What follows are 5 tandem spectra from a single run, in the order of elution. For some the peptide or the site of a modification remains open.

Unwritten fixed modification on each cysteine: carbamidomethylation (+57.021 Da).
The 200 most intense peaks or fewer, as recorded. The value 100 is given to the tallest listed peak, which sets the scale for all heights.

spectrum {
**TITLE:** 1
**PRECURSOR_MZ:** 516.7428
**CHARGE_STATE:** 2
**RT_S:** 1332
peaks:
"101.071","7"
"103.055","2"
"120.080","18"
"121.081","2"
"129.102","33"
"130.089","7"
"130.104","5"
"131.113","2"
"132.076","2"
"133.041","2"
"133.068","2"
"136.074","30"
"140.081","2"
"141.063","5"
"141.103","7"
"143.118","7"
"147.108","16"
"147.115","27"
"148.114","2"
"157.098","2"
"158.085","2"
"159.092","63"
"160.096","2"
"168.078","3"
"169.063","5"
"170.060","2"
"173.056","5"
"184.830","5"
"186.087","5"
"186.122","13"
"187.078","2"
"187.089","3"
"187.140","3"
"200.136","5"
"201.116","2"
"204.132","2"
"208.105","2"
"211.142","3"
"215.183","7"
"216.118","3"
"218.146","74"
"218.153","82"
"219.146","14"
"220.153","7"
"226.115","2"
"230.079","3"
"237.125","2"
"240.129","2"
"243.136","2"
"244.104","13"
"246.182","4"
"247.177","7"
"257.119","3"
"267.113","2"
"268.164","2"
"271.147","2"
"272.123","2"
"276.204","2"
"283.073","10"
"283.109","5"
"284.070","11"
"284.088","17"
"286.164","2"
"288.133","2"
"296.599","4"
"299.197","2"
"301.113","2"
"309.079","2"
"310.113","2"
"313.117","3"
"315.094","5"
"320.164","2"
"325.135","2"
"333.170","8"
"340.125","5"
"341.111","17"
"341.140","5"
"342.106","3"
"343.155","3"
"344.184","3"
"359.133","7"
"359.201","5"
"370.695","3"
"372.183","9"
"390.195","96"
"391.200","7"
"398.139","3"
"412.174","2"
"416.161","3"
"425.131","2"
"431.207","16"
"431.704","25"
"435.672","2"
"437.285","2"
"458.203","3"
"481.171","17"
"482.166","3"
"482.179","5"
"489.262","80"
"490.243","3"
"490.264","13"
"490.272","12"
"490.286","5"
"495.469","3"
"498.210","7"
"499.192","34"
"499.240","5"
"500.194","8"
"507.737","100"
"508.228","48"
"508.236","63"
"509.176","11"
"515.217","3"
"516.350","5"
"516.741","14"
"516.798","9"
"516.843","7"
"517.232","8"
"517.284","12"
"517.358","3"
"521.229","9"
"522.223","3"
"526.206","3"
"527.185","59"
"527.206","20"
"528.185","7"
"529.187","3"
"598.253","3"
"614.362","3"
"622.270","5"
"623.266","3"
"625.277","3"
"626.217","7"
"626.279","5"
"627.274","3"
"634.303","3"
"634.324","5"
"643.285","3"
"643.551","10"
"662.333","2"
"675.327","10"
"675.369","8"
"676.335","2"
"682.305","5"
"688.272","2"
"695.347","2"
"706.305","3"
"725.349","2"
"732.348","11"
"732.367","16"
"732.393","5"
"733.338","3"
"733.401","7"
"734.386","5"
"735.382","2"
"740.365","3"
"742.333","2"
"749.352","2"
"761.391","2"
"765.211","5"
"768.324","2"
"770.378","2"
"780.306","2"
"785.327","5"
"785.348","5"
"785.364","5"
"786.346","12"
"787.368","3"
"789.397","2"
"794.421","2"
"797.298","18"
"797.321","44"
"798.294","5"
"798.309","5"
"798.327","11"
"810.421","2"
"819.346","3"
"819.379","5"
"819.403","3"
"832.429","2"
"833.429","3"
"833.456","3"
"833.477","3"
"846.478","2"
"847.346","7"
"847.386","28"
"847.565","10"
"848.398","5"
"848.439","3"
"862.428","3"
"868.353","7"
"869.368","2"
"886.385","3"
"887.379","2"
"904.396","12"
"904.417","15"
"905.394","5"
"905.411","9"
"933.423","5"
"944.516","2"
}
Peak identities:
147.115  y1
218.153  y2
333.170  y3
390.195  y4
489.262  y5
675.327  y6
732.367  y7
847.386  y8
904.417  y9
186.087  b2
301.113  b3
643.285  b6
886.385  b9
129.102  y1-H2O
130.089  y1-NH3
200.136  y2-H2O
201.116  y2-NH3
372.183  y4-H2O
168.078  b2-H2O
169.063  b2-NH3
283.109  b3-H2O
284.088  b3-NH3
340.125  b4-H2O
341.111  b4-NH3
526.206  b5-H2O
527.185  b5-NH3
625.277  b6-H2O
626.279  b6-NH3
682.305  b7-H2O
797.321  b8-H2O
868.353  b9-H2O
869.368  b9-NH3
101.071  a1
507.737  prec-H2O²⁺
508.228  prec-NH3²⁺
516.741  prec²⁺
157.098  int. VG
173.056  int. GD
230.079  int. GDG
244.104  int. GW
272.123  int. VGD
343.155  int. VGDA
359.133  int. DGW
458.203  int. DGWV
159.092  imm(W)
130.104  y1-H2O iso1
160.096  imm(W) iso1
391.200  y4 iso1
490.264  y5 iso1
490.272  y5 iso1
508.236  prec-H2O²⁺ iso1
528.185  b5-NH3 iso1
529.187  b5-NH3 iso2
627.274  b6-NH3 iso1
676.335  y6 iso1
798.327  b8-H2O iso1
848.398  y8 iso1
887.379  b9 iso1
905.411  y9 iso1
Peptide call: QGDGWVGDAK
Probability: 0.99
Mods: none
Formula: C44H65N13O16

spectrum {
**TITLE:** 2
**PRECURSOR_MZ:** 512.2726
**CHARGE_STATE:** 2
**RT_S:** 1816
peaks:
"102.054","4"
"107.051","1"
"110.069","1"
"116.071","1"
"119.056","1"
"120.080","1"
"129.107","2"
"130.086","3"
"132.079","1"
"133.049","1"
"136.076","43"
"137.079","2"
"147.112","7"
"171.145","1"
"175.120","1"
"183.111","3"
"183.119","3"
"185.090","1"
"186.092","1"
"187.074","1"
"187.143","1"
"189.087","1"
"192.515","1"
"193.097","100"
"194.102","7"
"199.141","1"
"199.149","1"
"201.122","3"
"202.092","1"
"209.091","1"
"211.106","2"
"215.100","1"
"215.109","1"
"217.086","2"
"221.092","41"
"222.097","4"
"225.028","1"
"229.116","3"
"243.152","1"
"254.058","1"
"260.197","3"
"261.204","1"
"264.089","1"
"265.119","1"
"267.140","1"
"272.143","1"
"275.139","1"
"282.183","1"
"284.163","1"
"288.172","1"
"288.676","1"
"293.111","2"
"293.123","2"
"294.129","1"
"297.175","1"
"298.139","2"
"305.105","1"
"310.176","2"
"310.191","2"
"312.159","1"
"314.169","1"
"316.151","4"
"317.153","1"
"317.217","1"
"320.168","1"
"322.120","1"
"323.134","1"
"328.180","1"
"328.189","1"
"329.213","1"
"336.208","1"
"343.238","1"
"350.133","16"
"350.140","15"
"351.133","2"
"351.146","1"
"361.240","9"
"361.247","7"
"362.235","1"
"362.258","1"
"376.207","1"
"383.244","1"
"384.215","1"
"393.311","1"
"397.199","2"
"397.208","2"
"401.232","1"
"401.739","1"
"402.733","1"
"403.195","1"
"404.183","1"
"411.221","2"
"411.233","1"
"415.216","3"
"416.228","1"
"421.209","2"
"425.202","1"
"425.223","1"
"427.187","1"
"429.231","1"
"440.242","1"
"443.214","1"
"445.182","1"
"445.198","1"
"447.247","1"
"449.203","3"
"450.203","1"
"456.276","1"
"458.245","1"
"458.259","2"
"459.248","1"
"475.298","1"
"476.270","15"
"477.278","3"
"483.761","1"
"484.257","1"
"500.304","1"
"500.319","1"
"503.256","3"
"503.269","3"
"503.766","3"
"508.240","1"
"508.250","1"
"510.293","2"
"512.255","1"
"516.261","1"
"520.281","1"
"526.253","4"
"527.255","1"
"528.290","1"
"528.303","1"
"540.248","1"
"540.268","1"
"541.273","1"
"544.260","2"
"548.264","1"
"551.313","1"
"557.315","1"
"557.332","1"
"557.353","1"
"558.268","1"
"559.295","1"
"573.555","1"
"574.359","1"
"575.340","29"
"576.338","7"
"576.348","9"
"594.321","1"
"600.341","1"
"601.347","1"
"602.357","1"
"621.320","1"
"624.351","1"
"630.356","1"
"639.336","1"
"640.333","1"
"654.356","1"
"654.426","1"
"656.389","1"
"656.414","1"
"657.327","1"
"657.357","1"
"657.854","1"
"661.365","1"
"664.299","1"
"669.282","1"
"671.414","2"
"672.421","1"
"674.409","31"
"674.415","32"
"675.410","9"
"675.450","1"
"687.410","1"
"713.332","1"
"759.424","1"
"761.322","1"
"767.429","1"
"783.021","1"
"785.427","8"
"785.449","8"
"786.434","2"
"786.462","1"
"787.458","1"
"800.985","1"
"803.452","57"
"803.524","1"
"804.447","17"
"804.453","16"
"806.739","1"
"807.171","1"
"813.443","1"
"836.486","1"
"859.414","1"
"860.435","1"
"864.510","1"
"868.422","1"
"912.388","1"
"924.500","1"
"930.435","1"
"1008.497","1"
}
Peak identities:
147.112  y1
260.197  y2
361.247  y3
476.270  y4
575.340  y5
288.172  y5²⁺
674.409  y6
803.452  y7
483.761  y8²⁺
221.092  b2
350.133  b3
449.203  b4
130.086  y1-NH3
343.238  y3-H2O
458.259  y4-H2O
557.332  y5-H2O
785.449  y7-H2O
859.414  b8-H2O
193.097  a2
421.209  a4
503.269  prec-H2O²⁺
189.087  int. DT-CO
199.141  int. VV
201.122  int. EV-CO
211.106  int. EV-H2O
215.100  int. VD
217.086  int. DT
229.116  int. EV
265.119  int. YE-CO
293.111  int. YE
298.139  int. VDT-H2O
310.176  int. EVV-H2O
314.169  int. VVD
316.151  int. VDT
328.189  int. EVV
415.216  int. VVDT
429.231  int. VDTI
443.214  int. EVVD
102.054  imm(E)
136.076  imm(Y)
137.079  imm(Y) iso1
194.102  a2 iso1
222.097  b2 iso1
261.204  y2 iso1
288.676  y5²⁺ iso1
317.153  int. VDT iso1
351.133  b3 iso1
450.203  b4 iso1
477.278  y4 iso1
484.257  y8²⁺ iso1
503.766  prec-H2O²⁺ iso1
576.338  y5 iso1
576.348  y5 iso1
675.410  y6 iso1
786.462  y7-H2O iso1
787.458  y7-H2O iso2
804.447  y7 iso1
804.453  y7 iso1
Peptide call: GYEVVDTIK
Probability: 0.98
Mods: none
Formula: C46H74N10O16

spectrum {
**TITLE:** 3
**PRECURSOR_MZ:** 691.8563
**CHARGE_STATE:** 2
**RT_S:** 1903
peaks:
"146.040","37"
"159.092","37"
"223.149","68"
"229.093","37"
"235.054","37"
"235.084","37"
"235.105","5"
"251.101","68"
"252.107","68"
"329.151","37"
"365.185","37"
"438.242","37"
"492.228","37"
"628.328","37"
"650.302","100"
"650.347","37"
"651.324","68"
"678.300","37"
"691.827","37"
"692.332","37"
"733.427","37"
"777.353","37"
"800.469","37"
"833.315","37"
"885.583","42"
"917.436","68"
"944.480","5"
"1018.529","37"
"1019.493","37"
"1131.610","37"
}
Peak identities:
438.242  y4
650.302  y6
1018.529  y10
1131.610  y11
252.107  b2
365.185  b3
733.427  b7
235.084  b2-NH3
Peptide call: NHLTGPIPDSFGK
Probability: 0.85
Not ruled out: other (0.15)
Mods: none
Formula: C62H95N17O19

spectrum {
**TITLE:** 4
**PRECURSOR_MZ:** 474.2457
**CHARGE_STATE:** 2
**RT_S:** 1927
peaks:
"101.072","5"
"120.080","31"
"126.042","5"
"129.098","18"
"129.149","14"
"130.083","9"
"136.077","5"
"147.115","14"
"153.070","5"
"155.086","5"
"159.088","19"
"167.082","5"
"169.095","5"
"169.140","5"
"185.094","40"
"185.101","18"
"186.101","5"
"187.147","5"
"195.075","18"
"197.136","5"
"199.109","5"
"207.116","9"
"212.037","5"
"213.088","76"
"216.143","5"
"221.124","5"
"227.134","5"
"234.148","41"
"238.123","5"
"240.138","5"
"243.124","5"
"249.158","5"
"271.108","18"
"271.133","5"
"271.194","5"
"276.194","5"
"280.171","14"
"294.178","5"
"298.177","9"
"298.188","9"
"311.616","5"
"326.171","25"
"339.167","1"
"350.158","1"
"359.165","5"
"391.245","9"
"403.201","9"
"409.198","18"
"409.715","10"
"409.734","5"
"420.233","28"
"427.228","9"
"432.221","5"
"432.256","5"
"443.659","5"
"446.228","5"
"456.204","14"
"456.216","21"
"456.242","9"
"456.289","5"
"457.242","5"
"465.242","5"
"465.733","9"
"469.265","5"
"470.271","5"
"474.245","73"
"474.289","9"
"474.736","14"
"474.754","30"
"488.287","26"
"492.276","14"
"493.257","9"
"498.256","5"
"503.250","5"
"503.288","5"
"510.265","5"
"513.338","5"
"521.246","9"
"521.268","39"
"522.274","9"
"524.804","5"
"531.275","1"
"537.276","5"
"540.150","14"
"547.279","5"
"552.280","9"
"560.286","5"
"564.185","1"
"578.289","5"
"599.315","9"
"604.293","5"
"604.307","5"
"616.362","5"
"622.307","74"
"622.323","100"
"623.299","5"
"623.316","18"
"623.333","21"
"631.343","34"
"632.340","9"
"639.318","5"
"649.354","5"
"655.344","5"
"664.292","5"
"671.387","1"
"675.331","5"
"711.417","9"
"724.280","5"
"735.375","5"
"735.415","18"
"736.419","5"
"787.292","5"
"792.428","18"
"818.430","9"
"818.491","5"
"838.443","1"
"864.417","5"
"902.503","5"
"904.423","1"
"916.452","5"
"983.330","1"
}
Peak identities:
521.268  y5
622.323  y6
735.415  y7
213.088  b2
326.171  b3
427.228  b4
498.256  b5
432.221  y4-H2O
503.250  y5-H2O
604.307  y6-H2O
818.430  y8-H2O
409.715  y8-H2O²⁺
195.075  b2-H2O
185.094  a2
298.177  a3
465.242  prec-H2O²⁺
465.733  prec-NH3²⁺
474.245  prec²⁺
101.072  imm(Q)
474.754  prec²⁺ iso1
522.274  y5 iso1
623.316  y6 iso1
623.333  y6 iso1
736.419  y7 iso1
Peptide call: [Gln->pyro-Glu]-QTLTASSTR
Probability: 0.50
Not ruled out: other (0.50)

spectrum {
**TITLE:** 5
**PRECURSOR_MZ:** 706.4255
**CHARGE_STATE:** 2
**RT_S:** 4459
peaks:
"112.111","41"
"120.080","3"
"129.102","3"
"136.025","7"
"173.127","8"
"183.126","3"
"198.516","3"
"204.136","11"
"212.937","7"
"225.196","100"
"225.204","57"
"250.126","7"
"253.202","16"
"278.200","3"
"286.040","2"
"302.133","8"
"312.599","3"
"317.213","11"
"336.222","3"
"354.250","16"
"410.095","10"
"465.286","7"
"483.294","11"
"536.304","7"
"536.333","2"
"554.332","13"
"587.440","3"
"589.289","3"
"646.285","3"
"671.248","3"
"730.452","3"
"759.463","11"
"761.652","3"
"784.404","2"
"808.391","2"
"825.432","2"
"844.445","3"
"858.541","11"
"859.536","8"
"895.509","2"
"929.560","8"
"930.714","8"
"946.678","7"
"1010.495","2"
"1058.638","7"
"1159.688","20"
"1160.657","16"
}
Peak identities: -
Peptide call: unidentified

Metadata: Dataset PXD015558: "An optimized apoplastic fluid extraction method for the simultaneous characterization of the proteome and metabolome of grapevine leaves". Material from Vitis vinifera was analysed. Experimental condition: material: leaf apoplastic fluid; extract: apoplastic proteins, methanol/ammonium acetate precipitated, in-gel trypsin digest. Proteins were subjected to digestion with trypsin. Analysis was carried out on TripleTOF 6600.